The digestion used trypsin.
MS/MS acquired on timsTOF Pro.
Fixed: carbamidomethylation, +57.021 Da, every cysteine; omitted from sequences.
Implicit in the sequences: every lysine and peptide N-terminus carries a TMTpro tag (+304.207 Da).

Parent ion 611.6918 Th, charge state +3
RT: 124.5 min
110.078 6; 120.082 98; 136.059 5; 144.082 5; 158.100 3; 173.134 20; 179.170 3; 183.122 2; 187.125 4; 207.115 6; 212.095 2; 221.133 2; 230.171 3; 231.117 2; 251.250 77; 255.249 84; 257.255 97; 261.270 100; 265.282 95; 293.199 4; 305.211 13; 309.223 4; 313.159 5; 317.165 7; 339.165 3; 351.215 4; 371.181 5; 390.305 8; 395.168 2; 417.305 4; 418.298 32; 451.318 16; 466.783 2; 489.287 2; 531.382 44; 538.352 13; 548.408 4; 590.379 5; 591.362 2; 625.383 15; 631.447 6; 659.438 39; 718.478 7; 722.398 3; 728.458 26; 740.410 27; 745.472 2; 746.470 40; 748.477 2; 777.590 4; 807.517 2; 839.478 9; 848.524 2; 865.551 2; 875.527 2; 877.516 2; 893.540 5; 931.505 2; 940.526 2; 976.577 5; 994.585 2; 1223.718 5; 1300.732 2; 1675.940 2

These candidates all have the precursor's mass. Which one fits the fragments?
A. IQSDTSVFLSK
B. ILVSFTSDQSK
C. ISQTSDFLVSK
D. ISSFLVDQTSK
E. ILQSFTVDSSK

E, which is ILQSFTVDSSK. How many b and y ions does each candidate match? 3 for A, 4 for B, 3 for C, 3 for D and 12 for E.

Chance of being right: 99%
Peak annotations: y1 = 451.318 | y2 = 538.352 | y3 = 625.383 | y4 = 740.410 | y5 = 839.478 | y6 = 940.526 | b1 = 418.298 | b2 = 531.382 | b3 = 659.438 | b4 = 746.470 | b5 = 893.540 | b6 = 994.585 | y4-H2O = 722.398 | b4-H2O = 728.458 | b5-H2O = 875.527 | b6-H2O = 976.577 | a1 = 390.305 | a3 = 631.447 | a4 = 718.478 | a5 = 865.551 | imm(F) = 120.082